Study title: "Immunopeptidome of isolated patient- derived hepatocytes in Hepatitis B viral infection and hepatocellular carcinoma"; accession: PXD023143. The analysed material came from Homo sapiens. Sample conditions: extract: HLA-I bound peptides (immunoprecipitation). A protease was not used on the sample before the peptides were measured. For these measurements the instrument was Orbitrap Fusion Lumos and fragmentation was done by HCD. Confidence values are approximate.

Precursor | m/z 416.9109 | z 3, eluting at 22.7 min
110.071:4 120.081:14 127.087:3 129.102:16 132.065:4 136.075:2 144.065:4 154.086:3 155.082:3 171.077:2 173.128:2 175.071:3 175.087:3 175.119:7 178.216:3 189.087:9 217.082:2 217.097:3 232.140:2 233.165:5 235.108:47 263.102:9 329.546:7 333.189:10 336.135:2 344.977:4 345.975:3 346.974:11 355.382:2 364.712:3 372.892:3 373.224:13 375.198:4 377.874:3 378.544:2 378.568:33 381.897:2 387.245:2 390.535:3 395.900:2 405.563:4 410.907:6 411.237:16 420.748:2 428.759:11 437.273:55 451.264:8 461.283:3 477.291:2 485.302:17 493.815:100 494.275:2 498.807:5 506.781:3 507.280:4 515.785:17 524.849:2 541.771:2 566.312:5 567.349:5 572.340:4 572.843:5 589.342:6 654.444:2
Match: DFLKRQKTGR
Confidence: 99%
Modified residues: none
Mass error: +0.8 ppm
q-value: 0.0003
Source protein: Dehydrogenase/reductase SDR family member 6 (BDH2, Q9BUT1)
Location: 201-210
Protein's organism: Homo sapiens
Neutral mass: 1247.711 Da
Residues whose order the peaks leave open: none
Marked peaks: 175.119 y1, 232.140 y2, 333.189 y3, 461.283 y4, 589.342 y5, 373.224 y6^2, 437.273 y7^2, 493.815 y8^2, 329.546 y8^3, 567.349 y9^2, 378.568 y9^3, 263.102 b2, 364.712 y6-17^2, 428.759 y7-17^2, 485.302 y8-17^2, 235.108 a2, 410.907 p-18^3, 411.237 p-17^3, 120.081 immonium F